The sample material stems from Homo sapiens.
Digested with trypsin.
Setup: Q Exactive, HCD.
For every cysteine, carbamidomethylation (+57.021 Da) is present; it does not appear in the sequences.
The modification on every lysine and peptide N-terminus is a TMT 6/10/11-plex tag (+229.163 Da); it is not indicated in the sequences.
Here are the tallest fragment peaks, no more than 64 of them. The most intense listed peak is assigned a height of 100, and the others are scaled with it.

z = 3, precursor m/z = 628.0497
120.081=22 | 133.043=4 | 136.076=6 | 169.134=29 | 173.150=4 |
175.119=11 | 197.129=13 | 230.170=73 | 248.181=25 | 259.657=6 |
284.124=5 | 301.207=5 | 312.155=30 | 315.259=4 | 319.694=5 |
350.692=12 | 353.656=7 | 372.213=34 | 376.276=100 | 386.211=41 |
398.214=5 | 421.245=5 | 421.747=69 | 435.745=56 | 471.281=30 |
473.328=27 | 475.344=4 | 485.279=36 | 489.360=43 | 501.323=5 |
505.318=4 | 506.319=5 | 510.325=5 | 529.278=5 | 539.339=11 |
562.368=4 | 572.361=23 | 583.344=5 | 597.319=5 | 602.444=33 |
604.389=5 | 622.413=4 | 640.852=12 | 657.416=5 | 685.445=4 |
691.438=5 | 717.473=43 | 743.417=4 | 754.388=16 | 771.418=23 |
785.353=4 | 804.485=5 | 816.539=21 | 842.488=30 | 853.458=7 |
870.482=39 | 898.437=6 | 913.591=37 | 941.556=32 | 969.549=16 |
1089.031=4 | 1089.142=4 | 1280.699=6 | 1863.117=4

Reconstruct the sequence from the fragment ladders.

Charge 3+ and m/z 628.0497 put the neutral mass of the precursor at 1881.127 Da.

y-ion ladder, read starting at the C-terminus, from H2O plus a proton (19.018):
y1 376.276: +357.258 = K(+229.16)
y2 489.360: +113.084 = L/I
y3 602.444: +113.084 = L/I
y4 717.473: +115.029 = D
y5 816.539: +99.066 = V
y6 913.591: +97.052 = P
Whole peptide (MH+) minus the last y ion: 968.54 = an unresolved gap

For the b series, read from the N-terminus and start from a proton (1.007):
b ion 771.418: +770.411 = an unresolved gap
b ion 870.482: +99.064 = V
b ion 969.549: +99.067 = V
b ion 1280.699: +311.150 = an unresolved gap
Subtract the last b ion from the whole peptide (MH+, less water): 583.42 = an unresolved gap

So far the sequence reads [770.411]VVPVDLLK, with masses in place of the unread parts. L = Leu or Ile.

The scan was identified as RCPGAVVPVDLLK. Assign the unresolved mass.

The gap of 770.411 is [TMT6plex]-RC[Carbamidomethyl]PGA, calculated 770.406.
Whole peptide: calculated 1881.128 Da, measured 1881.127.

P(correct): 99%
Explained peaks:
376.276  y1
230.170  tag ion
435.745  b6(2+)
717.473  y4
489.360  y2
386.211  b5(2+)
870.482  b6
913.591  y6
485.279  b7(2+)
602.444  y3
941.556  a7
842.488  a6
312.155  int PVD
169.134  int VP-CO
771.418  b5
816.539  y5
969.549  b7
754.388  b5-NH3
197.129  int VP
350.692  b4(2+)
640.852  b10(2+)
853.458  b6-NH3
1280.699  b10
529.278  b2-NH3
583.344  b9(2+)
133.043  immonium C(cam)
743.417  a5